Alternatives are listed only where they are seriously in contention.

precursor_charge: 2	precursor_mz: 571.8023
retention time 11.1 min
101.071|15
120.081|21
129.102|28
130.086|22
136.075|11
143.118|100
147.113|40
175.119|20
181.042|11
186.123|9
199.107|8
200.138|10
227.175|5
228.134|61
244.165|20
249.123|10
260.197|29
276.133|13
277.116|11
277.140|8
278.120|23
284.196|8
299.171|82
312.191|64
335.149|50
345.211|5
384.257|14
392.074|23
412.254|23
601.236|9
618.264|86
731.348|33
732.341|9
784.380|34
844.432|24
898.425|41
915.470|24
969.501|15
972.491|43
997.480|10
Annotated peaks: {"y1": 175.119, "y2": 335.149, "y5": 618.264, "y6": 731.348, "y7": 844.432, "y8": 915.470, "y9": 972.491, "b2": 228.134, "b3": 299.171, "b4": 412.254, "y5-NH3": 601.236, "a1": 143.118, "a2": 200.138, "a4": 384.257, "internal II": 227.175}
Best candidate: [Carbamidomethyl]-IGAIIPADC[Carbamidomethyl]R
Confidence in the match: 85%
Next best: something else, probability 15%
Chemical formula: C48H83N15O15S
Precursor mass error: -1.2 ppm
Intensity explained: 54%
Bonds covered: 7 of 9
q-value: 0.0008
Protein: Probable plasma membrane ATPase (patB, P54679)
Position in protein: 302-311
Taxon: Dictyostelium discoideum
Order not shown by the fragments: P6-D8

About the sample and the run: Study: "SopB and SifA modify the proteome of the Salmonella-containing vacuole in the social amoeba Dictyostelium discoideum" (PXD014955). Species in the dataset: Dictyostelium discoideum and Salmonella enterica subsp. enterica serovar Typhimurium str. 14028S. Sample details: fraction: gel slice 1. Proteins were proteolysed with trypsin. Acquisition details: instrument Q Exactive, fragmentation HCD.